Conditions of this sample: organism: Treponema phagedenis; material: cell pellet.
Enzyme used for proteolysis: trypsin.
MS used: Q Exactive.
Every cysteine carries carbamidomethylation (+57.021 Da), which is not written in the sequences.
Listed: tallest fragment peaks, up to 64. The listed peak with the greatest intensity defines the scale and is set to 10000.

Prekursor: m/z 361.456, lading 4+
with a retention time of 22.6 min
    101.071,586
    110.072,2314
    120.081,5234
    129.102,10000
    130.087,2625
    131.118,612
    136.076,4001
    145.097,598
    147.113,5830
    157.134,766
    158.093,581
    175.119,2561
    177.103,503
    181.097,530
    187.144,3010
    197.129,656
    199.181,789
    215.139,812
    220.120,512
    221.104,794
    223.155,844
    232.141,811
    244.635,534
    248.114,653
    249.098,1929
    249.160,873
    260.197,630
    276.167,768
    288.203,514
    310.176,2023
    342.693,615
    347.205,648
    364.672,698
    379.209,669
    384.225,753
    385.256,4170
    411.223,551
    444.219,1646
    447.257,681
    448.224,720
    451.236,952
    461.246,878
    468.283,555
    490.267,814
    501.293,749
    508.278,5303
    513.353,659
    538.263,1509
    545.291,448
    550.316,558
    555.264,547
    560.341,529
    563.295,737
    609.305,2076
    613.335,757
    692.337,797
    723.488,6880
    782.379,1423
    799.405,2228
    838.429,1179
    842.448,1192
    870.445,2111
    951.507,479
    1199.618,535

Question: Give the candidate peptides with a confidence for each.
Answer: IIQHISKDPTYK - confident

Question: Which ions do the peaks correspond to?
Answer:
101.071 immonium Q
110.072 immonium H
129.102 y1-H2O
130.087 y1-NH3
136.076 immonium Y
147.113 y1
199.181 a2
310.176 y2
379.209 int IQH
411.223 y3
490.267 y4-H2O
508.278 y4
838.429 y7
951.507 y8
1199.618 y10-NH3

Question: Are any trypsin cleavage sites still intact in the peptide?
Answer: n = 1; after K7.

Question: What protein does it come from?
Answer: Uncharacterized protein (FUT82_11700, A0A0B7GUJ0, Treponema phagedenis), residues 252 to 263.

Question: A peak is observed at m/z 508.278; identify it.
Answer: It is y4 at m/z 508.278: the last 4 residues (PTYK), charge 1+.